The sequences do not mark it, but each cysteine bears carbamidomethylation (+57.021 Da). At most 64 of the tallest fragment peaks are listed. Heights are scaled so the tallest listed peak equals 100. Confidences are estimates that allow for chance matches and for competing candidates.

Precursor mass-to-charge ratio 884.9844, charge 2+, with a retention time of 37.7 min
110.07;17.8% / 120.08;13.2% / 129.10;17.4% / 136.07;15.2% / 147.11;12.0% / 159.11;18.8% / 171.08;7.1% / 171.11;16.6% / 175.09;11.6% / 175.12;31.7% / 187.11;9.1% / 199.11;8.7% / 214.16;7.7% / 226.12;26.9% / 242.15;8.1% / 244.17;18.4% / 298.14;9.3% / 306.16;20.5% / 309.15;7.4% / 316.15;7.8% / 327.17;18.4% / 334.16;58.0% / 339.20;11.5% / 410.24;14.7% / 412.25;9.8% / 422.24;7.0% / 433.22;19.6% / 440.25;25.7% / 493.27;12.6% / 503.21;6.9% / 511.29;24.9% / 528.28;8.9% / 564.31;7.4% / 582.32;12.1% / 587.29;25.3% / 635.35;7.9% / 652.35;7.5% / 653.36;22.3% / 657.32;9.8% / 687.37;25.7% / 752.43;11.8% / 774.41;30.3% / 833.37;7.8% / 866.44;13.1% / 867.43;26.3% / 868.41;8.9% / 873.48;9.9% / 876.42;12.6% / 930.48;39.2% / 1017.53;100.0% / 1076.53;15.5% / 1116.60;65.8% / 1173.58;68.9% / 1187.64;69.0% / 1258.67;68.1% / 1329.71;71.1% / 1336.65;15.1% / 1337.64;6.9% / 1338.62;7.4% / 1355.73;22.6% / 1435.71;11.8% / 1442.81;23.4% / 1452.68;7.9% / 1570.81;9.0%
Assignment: TPQLAAAVSGVSPGASSLR
Match probability: 99%
Elemental formula: C75H129N23O26
Organism: Bos taurus
Neutral mass: 1767.954 Da
Residues whose order the peaks leave open: T1-P2, S9-G10, P13-L18
Peak labels: [(159.11, "int. VS-CO"), (171.11, "a2+"), (175.12, "y1+"), (187.11, "int. VS"), (199.11, "b2+"), (214.16, "int. QL-CO"), (226.12, "int. PQ"), (242.15, "int. QL"), (309.15, "b3-H2O+"), (327.17, "b3+"), (339.20, "int. PQL"), (410.24, "int. PQLA"), (412.25, "a4+"), (422.24, "b4-H2O+"), (440.25, "b4+"), (493.27, "b5-H2O+"), (511.29, "b5+"), (564.31, "b6-H2O+"), (582.32, "b6+"), (635.35, "b7-H2O+"), (653.36, "b7+"), (687.37, "y7+"), (752.43, "b8+"), (774.41, "y8+"), (873.48, "y9+"), (1017.53, "y11+"), (1116.60, "y12+"), (1187.64, "y13+"), (1258.67, "y14+"), (1329.71, "y15+"), (1442.81, "y16+")]

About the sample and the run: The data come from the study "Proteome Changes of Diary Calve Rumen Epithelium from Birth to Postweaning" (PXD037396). The material is from Bos taurus. The sample: strain: Holstein; material: rumen epithelium. The digest was prepared with trypsin. MS instrument: Q Exactive HF | fragmentation: HCD.